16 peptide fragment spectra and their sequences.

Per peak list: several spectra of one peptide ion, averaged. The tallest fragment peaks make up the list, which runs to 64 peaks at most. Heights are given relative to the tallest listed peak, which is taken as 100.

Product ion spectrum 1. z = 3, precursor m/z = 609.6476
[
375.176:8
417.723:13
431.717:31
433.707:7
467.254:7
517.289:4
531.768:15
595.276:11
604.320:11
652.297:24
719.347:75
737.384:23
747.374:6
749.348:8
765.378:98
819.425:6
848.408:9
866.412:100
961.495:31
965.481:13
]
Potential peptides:
  GGTEHLGLPVFN[Deamidated]SVAEAK, probability 0.90
Modifications: deamidation on N12 | Monoisotopic mass: 1825.9210 Da | Order taken from the database: G1-L6, V14-K18
Peak labels: 517.29 [y5]; 604.32 [y6]; 719.35 [y7]; 866.41 [y8]; 433.71 [y8^2]; 965.48 [y9]; 531.77 [y10^2]; 595.28 [b6]; 652.30 [b7]; 765.38 [b8]; 431.72 [b9^2]; 961.50 [b10]; 848.41 [y8-H2O]; 747.37 [b8-H2O]; 737.38 [a8]

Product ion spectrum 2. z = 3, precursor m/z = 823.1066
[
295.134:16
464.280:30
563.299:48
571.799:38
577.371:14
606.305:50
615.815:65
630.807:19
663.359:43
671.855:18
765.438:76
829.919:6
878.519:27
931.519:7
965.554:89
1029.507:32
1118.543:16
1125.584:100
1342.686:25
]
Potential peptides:
  FFLGGHSSPVISLC[Carbamidomethyl]SLTSLLGFK, probability 0.90
Modifications: carbamidomethylation on C14 | Monoisotopic mass: 2466.2981 Da | Order taken from the database: L3-V10, S12-L13, T17-S18, L20-K23
Peak labels: 464.28 [y4]; 577.37 [y5]; 765.44 [y7]; 878.52 [y8]; 965.55 [y9]; 1125.58 [y10]; 563.30 [y10^2]; 663.36 [y12^2]; 295.13 [b2]; 1029.51 [b10]; 571.80 [b11^2]; 1342.69 [b13]; 671.86 [b13^2]; 606.31 [b12-H2O^2]

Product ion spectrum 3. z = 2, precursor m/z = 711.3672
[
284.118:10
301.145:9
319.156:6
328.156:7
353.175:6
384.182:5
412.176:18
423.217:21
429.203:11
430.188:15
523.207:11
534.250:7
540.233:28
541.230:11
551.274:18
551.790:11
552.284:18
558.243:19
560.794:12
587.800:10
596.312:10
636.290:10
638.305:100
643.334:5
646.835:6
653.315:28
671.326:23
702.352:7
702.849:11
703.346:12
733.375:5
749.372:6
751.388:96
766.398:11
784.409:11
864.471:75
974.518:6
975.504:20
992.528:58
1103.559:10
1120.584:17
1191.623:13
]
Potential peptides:
  ETAQQLLSQFEK, probability 0.99
Modifications: none | Monoisotopic mass: 1420.7198 Da | Order taken from the database: F10-K12
Peak labels: 423.22 [y3]; 551.27 [y4]; 638.31 [y5]; 751.39 [y6]; 864.47 [y7]; 992.53 [y8]; 1120.58 [y9]; 560.79 [y9^2]; 1191.62 [y10]; 596.31 [y10^2]; 646.84 [y11^2]; 430.19 [b4]; 558.24 [b5]; 671.33 [b6]; 784.41 [b7]; 534.25 [y4-NH3]; 733.38 [y6-H2O]; 974.52 [y8-H2O]; 975.50 [y8-NH3]; 1103.56 [y9-NH3]; 551.79 [y9-H2O^2]; 552.28 [y9-NH3^2]; 587.80 [y10-NH3^2]; 284.12 [b3-H2O]; 412.18 [b4-H2O]; 540.23 [b5-H2O]; 653.32 [b6-H2O]; 766.40 [b7-H2O]; 643.33 [a6]; 702.35 [parent-H2O^2]; 702.85 [parent-NH3^2]; 301.15 [int. TAQ]; 328.16 [int. AQQ]; 429.20 [int. TAQQ]; 541.23 [b5-H2O+i]; 703.35 [parent-NH3^2+i]

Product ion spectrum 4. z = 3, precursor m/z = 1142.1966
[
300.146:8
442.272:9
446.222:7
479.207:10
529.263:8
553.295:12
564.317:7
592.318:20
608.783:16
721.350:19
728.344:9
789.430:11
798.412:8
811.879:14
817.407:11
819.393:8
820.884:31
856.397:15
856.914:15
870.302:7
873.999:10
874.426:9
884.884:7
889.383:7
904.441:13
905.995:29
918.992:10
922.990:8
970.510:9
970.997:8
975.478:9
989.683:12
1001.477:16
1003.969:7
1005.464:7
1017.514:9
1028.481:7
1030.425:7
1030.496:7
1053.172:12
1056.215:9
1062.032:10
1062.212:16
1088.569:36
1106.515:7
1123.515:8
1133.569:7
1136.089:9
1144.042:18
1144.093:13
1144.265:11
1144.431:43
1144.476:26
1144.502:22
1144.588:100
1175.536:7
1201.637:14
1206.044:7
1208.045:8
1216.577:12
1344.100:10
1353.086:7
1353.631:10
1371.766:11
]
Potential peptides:
  FLTMVEPTWSDNEYAPVDLQSIC[Carbamidomethyl]YYSAPK, probability 0.90
Modifications: carbamidomethylation on C23 | Monoisotopic mass: 3423.5679 Da | Order taken from the database: F1-V5, P7-Y14, P16-L19, Q20-S21, I22-C23, Y24-K29
Peak labels: 728.34 [y6]; 1001.48 [y8]; 1216.58 [y10]; 608.78 [y10^2]; 820.88 [y14^2]; 856.40 [y15^2]; 592.32 [b5]; 721.35 [b6]; 811.88 [y14-H2O^2]; 1344.10 [y23-NH3^2]; 564.32 [a5]

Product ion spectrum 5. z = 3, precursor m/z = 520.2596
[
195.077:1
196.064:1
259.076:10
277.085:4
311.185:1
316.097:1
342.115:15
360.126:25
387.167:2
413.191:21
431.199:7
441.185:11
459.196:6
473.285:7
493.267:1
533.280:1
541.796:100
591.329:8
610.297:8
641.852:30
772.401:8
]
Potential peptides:
  EM[Oxidation]TVPGRPSDQLGR, probability 0.90
Modifications: oxidation on M2 | Monoisotopic mass: 1557.7569 Da | Order taken from the database: E1-M2, G6-R7, P8-D10, Q11-R14
Peak labels: 473.29 [y4]; 772.40 [y7]; 493.27 [y9^2]; 541.80 [y10^2]; 591.33 [y11^2]; 641.85 [y12^2]; 277.09 [b2]; 533.28 [y10-NH3^2]; 259.08 [b2-H2O]; 360.13 [b3-H2O]; 459.20 [b4-H2O]; 311.19 [int. PGR]; 610.30 [int. PGRPSD]

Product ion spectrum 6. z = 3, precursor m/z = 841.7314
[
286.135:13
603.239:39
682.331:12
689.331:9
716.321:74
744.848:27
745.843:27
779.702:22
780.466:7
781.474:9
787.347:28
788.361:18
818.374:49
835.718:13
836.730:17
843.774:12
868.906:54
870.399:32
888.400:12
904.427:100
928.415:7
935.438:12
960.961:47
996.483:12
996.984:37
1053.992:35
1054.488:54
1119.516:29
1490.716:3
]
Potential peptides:
  GEVMDALATFGC[Carbamidomethyl]FEAHYPALAPR, probability 0.90
Modifications: carbamidomethylation on C12 | Monoisotopic mass: 2522.1723 Da | Order taken from the database: G1-E2, G11-R23
Peak labels: 744.85 [y13^2]; 818.37 [y14^2]; 868.91 [y15^2]; 904.43 [y16^2]; 960.96 [y17^2]; 996.48 [y18^2]; 1053.99 [y19^2]; 1119.52 [y20^2]; 779.70 [y21^3]; 286.14 [b3]; 603.24 [b6]; 716.32 [b7]; 787.35 [b8]; 888.40 [b9]; 870.40 [b9-H2O]; 835.72 [parent-H2O^3]; 788.36 [b8+i]; 1054.49 [y19^2+i]

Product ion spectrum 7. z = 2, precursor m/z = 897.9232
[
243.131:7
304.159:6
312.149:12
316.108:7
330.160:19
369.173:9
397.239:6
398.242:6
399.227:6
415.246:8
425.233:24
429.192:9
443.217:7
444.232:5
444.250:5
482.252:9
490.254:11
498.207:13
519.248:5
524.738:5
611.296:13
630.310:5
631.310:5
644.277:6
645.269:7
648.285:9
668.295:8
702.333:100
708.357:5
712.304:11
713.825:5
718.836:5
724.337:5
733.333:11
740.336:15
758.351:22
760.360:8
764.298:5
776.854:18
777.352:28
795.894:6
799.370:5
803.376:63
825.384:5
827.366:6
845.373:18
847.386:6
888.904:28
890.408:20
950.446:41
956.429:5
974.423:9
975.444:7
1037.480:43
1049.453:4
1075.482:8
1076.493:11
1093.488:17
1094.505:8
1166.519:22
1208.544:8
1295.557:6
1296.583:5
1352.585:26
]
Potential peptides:
  ELSIGEESFTPSDVER, probability 0.99
Modifications: none | Monoisotopic mass: 1793.8319 Da | Order taken from the database: E1-L2, P11-V14, E15-R16
Peak labels: 304.16 [y2]; 702.33 [y6]; 803.38 [y7]; 950.45 [y8]; 1037.48 [y9]; 519.25 [y9^2]; 1166.52 [y10]; 1295.56 [y11]; 648.29 [y11^2]; 1352.59 [y12]; 733.33 [y13^2]; 776.85 [y14^2]; 243.13 [b2]; 330.16 [b3]; 758.35 [b7]; 845.37 [b8]; 1093.49 [b10]; 668.30 [y12-NH3^2]; 724.34 [y13-H2O^2]; 312.15 [b3-H2O]; 425.23 [b4-H2O]; 482.25 [b5-H2O]; 611.30 [b6-H2O]; 740.34 [b7-H2O]; 827.37 [b8-H2O]; 974.42 [b9-H2O]; 1075.48 [b10-H2O]; 888.90 [parent-H2O^2]; 316.11 [int. GEE]; 429.19 [int. IGEE]; 777.35 [y14^2+i]; 1094.51 [b10+i]

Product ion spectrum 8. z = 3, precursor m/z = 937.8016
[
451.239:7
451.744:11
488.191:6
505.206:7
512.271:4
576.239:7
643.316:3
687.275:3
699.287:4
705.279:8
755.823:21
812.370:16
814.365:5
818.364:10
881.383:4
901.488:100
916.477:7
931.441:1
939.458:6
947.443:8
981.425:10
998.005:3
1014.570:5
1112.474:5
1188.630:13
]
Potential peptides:
  GC[Carbamidomethyl]SSLAELYMGNNLLSSIPADIGTLSK, probability 0.90
Modifications: carbamidomethylation on C2 | Monoisotopic mass: 2810.3830 Da | Order taken from the database: G1-L5, G11-L15, P19-K27
Peak labels: 901.49 [y9]; 1014.57 [y10]; 1188.63 [y12]; 505.21 [b5]; 576.24 [b6]; 705.28 [b7]; 818.36 [b8]; 981.43 [b9]; 1112.47 [b10]; 687.28 [b7-H2O]

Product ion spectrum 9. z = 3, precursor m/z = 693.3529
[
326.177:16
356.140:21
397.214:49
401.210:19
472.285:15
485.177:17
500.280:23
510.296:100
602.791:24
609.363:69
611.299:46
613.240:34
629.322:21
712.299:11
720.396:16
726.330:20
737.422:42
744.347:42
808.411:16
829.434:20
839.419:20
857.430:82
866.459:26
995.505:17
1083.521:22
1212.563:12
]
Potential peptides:
  GPVFVEDLPEEEQVIALGH, probability 0.99
Modifications: none | Monoisotopic mass: 2077.0368 Da | Order taken from the database: G1-F4, P9-E10, L17-H19
Peak labels: 326.18 [y3]; 397.21 [y4]; 510.30 [y5]; 609.36 [y6]; 737.42 [y7]; 866.46 [y8]; 995.51 [y9]; 611.30 [y11^2]; 401.21 [b4]; 500.28 [b5]; 629.32 [b6]; 744.35 [b7]; 857.43 [b8]; 1083.52 [b10]; 1212.56 [b11]; 720.40 [y7-NH3]; 602.79 [y11-NH3^2]; 726.33 [b7-H2O]; 472.29 [a5]; 829.43 [a8]; 356.14 [int. PEE]; 485.18 [int. PEEE]; 613.24 [int. PEEEQ]; 712.30 [int. PEEEQV]

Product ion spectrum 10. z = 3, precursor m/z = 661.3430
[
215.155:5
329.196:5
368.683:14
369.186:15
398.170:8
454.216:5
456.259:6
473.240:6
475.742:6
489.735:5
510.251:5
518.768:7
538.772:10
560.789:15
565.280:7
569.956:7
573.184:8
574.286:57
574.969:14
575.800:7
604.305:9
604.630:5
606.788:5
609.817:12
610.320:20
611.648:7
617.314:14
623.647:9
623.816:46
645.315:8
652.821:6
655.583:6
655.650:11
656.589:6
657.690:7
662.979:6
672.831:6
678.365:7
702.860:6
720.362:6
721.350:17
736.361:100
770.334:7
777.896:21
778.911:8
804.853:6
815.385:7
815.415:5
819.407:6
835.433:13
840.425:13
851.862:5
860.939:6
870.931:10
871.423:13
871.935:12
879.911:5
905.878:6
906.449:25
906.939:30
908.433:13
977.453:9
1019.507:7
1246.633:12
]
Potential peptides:
  GLAWLHHGFQVPQIHQN, probability 0.99
Modifications: none | Monoisotopic mass: 1981.0071 Da | Order taken from the database: G1-L2, G8-F9, P12-I14, H15-N17
Peak labels: 398.17 [y3]; 736.36 [y6]; 368.68 [y6^2]; 835.43 [y7]; 652.82 [y11^2]; 721.35 [y12^2]; 777.90 [y13^2]; 870.93 [y14^2]; 906.45 [y15^2]; 604.63 [y15^3]; 678.37 [b6]; 815.42 [b7]; 1019.51 [b9]; 510.25 [b9^2]; 574.29 [b10^2]; 1246.63 [b11]; 623.82 [b11^2]; 565.28 [b10-H2O^2]; 655.65 [parent-NH3^3]; 604.31 [int. PQIHQ]; 871.42 [y14^2+i]; 871.94 [y14^2+2i]; 906.94 [y15^2+i]

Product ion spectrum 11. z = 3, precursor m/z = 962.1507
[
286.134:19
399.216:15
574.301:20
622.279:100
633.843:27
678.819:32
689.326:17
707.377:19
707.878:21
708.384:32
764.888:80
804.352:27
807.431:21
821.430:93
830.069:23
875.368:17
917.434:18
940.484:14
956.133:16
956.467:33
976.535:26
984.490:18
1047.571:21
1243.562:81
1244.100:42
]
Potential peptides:
  GLDIPHVAHVINFDLPNDIDDYVHR, probability 0.90
Modifications: none | Monoisotopic mass: 2883.4304 Da | Order taken from the database: G1-D3, P5-H9, V10-N12, P16-D18, Y22-R25
Peak labels: 574.30 [y4]; 689.33 [y5]; 804.35 [y6]; 917.43 [y7]; 1243.56 [y10]; 622.28 [y10^2]; 678.82 [y11^2]; 286.13 [b3]; 399.22 [b4]; 940.48 [b9]; 633.84 [b12^2]; 707.38 [b13^2]; 764.89 [b14^2]; 821.43 [b15^2]; 984.49 [b18^2]; 956.13 [parent-H2O^3]; 956.47 [parent-NH3^3]; 707.88 [b13^2+i]; 708.38 [b13^2+2i]

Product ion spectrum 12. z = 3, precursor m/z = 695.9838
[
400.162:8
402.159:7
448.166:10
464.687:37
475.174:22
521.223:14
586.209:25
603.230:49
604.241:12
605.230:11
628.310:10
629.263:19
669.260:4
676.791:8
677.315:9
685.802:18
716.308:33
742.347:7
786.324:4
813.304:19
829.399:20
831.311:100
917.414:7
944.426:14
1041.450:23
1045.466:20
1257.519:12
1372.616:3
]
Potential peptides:
  ENAHTDYPITDLLQMMGH, probability 0.90
Modifications: none | Monoisotopic mass: 2084.9296 Da | Order taken from the database: E1-Y7, M15-H18
Peak labels: 475.17 [y4]; 603.23 [y5]; 716.31 [y6]; 829.40 [y7]; 944.43 [y8]; 1045.47 [y9]; 628.31 [y11^2]; 831.31 [b7]; 464.69 [b8^2]; 1041.45 [b9]; 521.22 [b9^2]; 1257.52 [b11]; 629.26 [b11^2]; 685.80 [b12^2]; 742.35 [b13^2]; 586.21 [y5-NH3]; 813.30 [b7-H2O]; 676.79 [b12-H2O^2]; 448.17 [int. QMMG]; 604.24 [y5+i]

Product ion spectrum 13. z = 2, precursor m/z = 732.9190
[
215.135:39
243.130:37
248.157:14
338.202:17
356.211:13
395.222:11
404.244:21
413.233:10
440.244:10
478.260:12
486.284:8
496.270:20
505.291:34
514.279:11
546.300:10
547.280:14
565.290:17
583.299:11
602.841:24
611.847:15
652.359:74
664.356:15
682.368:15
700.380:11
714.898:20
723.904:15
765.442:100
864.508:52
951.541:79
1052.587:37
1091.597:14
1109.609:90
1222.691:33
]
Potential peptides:
  ELLGTSVIFTGVTK, probability 0.99
Modifications: none | Monoisotopic mass: 1463.8235 Da | Order taken from the database: E1-L2, G11-V12, T13-K14
Peak labels: 248.16 [y2]; 404.24 [y4]; 505.29 [y5]; 652.36 [y6]; 765.44 [y7]; 864.51 [y8]; 951.54 [y9]; 1052.59 [y10]; 1109.61 [y11]; 1222.69 [y12]; 611.85 [y12^2]; 243.13 [b2]; 356.21 [b3]; 413.23 [b4]; 514.28 [b5]; 700.38 [b7]; 1091.60 [y11-H2O]; 546.30 [y11-H2O^2]; 602.84 [y12-H2O^2]; 338.20 [b3-H2O]; 395.22 [b4-H2O]; 496.27 [b5-H2O]; 583.30 [b6-H2O]; 682.37 [b7-H2O]; 215.14 [a2]; 486.28 [a5]; 723.90 [parent-H2O^2]

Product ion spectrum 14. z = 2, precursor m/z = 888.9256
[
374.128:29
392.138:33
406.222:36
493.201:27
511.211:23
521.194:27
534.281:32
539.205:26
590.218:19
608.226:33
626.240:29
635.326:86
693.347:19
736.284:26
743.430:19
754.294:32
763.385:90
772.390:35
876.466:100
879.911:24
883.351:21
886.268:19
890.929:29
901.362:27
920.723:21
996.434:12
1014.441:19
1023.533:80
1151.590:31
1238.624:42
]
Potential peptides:
  EFDFSQFLQTQSATK, probability 0.99
Modifications: none | Monoisotopic mass: 1775.8366 Da | Order taken from the database: E1-D3, S12-K15
Peak labels: 406.22 [y4]; 534.28 [y5]; 635.33 [y6]; 763.39 [y7]; 876.47 [y8]; 1023.53 [y9]; 1151.59 [y10]; 1238.62 [y11]; 693.35 [y12^2]; 392.14 [b3]; 539.21 [b4]; 626.24 [b5]; 754.29 [b6]; 901.36 [b7]; 1014.44 [b8]; 374.13 [b3-H2O]; 521.19 [b4-H2O]; 608.23 [b5-H2O]; 736.28 [b6-H2O]; 883.35 [b7-H2O]; 996.43 [b8-H2O]; 511.21 [a4]; 879.91 [parent-H2O^2]

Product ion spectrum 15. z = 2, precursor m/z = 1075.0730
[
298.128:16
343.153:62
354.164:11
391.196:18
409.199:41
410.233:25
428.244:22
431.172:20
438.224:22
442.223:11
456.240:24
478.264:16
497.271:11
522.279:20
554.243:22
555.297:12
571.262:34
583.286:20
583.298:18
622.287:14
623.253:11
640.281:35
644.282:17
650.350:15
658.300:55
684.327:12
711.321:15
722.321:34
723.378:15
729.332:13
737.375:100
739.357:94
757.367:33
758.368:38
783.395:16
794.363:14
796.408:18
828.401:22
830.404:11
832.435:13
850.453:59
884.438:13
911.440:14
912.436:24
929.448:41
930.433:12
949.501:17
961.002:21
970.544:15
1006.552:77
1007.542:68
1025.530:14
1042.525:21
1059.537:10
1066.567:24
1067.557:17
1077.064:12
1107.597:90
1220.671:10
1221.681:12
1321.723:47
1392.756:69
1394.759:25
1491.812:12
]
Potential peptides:
  EVNIDSVATLTGVISQIFDK, probability 0.99
Modifications: none | Monoisotopic mass: 2148.1314 Da | Order taken from the database: E1-V2, F18-K20
Peak labels: 409.20 [y3]; 522.28 [y4]; 650.35 [y5]; 737.38 [y6]; 850.45 [y7]; 949.50 [y8]; 1006.55 [y9]; 1107.60 [y10]; 1220.67 [y11]; 1321.72 [y12]; 1392.76 [y13]; 1491.81 [y14]; 961.00 [y18^2]; 343.15 [b3]; 456.24 [b4]; 571.26 [b5]; 658.30 [b6]; 757.37 [b7]; 828.40 [b8]; 929.45 [b9]; 1042.53 [b10]; 391.20 [y3-H2O]; 832.44 [y7-H2O]; 438.22 [b4-H2O]; 554.24 [b5-NH3]; 640.28 [b6-H2O]; 739.36 [b7-H2O]; 911.44 [b9-H2O]; 912.44 [b9-NH3]; 1025.53 [b10-NH3]; 1394.76 [b14-H2O]; 428.24 [a4]; 1066.57 [parent-NH3^2]; 442.22 [int. VNID]; 1007.54 [y9+i]; 1221.68 [y11+i]

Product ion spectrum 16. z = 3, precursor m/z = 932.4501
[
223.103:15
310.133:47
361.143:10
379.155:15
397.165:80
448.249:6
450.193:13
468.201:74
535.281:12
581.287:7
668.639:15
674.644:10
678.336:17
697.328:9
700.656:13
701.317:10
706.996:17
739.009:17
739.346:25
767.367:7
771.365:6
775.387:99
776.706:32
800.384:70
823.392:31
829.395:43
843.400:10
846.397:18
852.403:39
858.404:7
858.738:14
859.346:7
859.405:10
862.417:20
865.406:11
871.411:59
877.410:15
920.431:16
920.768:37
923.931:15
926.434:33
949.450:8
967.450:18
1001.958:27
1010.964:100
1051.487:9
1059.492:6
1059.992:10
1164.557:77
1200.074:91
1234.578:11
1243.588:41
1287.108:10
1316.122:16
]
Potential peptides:
  FTNAC[Carbamidomethyl]QHPVWVGALHGASSPPLASSGF, probability 0.90
Modifications: carbamidomethylation on C5 | Monoisotopic mass: 2794.3286 Da | Order taken from the database: F1-H7, P8-A17, G26-F27
Peak labels: 223.10 [y2]; 310.13 [y3]; 397.17 [y4]; 468.20 [y5]; 581.29 [y6]; 678.34 [y7]; 775.39 [y8]; 862.42 [y9]; 949.45 [y10]; 859.35 [b7]; 923.93 [b17^2]; 967.45 [b18^2]; 1010.96 [b19^2]; 1059.49 [b20^2]; 1164.56 [b22^2]; 1200.07 [b23^2]; 1243.59 [b24^2]; 1287.11 [b25^2]; 379.16 [y4-H2O]; 450.19 [y5-H2O]; 1316.12 [y26-NH3^2]; 1001.96 [b19-H2O^2]; 1234.58 [b24-H2O^2]; 926.43 [parent-H2O^3]; 1059.99 [b20^2+i]

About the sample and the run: Organism of origin: Zea mays. MS/MS fragmentation: CID.